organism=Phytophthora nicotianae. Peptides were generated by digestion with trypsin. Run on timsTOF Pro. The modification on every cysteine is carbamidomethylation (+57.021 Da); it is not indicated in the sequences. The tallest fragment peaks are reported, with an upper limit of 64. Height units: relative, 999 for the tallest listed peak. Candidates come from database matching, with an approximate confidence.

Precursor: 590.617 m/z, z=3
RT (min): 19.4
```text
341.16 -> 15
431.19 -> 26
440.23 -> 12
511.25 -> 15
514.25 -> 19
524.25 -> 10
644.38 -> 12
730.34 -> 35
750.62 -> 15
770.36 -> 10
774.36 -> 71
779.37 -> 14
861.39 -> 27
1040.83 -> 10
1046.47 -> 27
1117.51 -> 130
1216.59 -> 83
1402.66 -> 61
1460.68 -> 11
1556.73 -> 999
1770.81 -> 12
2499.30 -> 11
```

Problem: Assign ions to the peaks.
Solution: 514.25 is y4 | 774.36 is y6 +PY | 861.39 is y7 +S | 431.19 is y7(2+) | 1046.47 is y9 +GQ | 1117.51 is y10 +A | 1216.59 is y11 +V | 1402.66 is y12 +W | 730.34 is y13(2+) +G | 1556.73 is y14 +P | 770.36 is y14-17(2+) | 341.16 is internal PGW | 440.23 is internal VPGW

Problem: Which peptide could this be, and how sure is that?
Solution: NVPGWVAGQSPYHSDR
ID confidence: 99%

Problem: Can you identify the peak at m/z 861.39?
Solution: The annotation at m/z 861.39 is y7, which stands for the last 7 residues (SPYHSDR), charge 1+.

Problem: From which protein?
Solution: NADH dehydrogenase [ubiquinone] 1 alpha subcomplex subunit 13 (AM587_10004733, A0A0W8CWL8), residues 104 to 119; the same sequence is also encoded elsewhere (other genes: 1).